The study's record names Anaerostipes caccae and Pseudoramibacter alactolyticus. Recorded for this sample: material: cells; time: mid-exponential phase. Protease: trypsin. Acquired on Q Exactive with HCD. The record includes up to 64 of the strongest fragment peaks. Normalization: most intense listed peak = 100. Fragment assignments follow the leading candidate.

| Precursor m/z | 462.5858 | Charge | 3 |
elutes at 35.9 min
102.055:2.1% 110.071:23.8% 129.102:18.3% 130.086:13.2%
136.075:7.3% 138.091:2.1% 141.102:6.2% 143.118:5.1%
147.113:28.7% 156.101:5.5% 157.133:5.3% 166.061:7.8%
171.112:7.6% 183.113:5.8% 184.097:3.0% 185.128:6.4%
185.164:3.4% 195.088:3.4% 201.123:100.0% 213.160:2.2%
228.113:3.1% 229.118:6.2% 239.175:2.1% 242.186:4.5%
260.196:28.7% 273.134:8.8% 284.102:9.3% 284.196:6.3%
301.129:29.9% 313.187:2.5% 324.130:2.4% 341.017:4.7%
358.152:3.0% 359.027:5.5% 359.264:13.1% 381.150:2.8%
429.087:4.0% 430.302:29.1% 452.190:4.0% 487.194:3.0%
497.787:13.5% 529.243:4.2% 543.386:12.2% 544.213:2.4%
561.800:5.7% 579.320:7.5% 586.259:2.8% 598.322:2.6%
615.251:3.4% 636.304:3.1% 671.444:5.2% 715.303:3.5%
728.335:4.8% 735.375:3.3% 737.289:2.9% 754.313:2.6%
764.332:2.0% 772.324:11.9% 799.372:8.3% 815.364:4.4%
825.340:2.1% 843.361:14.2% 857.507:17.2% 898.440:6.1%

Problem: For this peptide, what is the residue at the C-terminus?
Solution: Lysine, symbol K.

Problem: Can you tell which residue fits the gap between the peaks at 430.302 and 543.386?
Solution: A residue mass of 113.084, that of leucine or isoleucine (L/I), matches the observed gap of 113.084.

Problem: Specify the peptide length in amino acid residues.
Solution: Number of residues: 13.

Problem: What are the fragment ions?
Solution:
- 147.113: y1 +K
- 260.196: y2 +L
- 359.264: y3 +V
- 430.302: y4 +A
- 543.386: y5 +L
- 671.444: y7 +GA
- 857.507: y9 +GE
- 497.787: y10^2 +H
- 579.320: y11^2 +Y
- 229.118: b2 +DL
- 529.243: b4 +YH
- 586.259: b5 +G
- 715.303: b6 +E
- 358.152: b6^2
- 772.324: b7 +G
- 843.361: b8 +A
- 129.102: y1-H2O
- 130.086: y1-NH3
- 242.186: y2-H2O
- 754.313: b7-H2O
- 201.123: a2
- 815.364: a8
- 143.118: internal AV-CO
- 157.133: internal AL-CO
- 171.112: internal AV
- 185.128: internal AL
- 185.164: internal VL-CO
- 195.088: internal HG
- 213.160: internal VL
- 273.134: internal YH-CO
- 284.196: internal LAV
- 301.129: internal YH
- 313.187: internal GALA
- 324.130: internal HGE
- 381.150: internal HGEG
- 487.194: internal YHGE
- 102.055: Imm-E
- 110.071: Imm-H
- 136.075: Imm-Y

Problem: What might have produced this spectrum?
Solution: DLYHGEGALAVLK (almost certain)

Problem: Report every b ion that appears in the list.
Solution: b2, b4, b5, b6, b7 and b8.

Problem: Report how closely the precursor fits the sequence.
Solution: The theoretical value, m/z 462.5856, yields a relative error of +0.4 ppm.

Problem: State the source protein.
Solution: Alcohol dehydrogenase, iron-dependent (HMP0721_2053, E6MJ68, Pseudoramibacter alactolyticus), residues 19 to 31.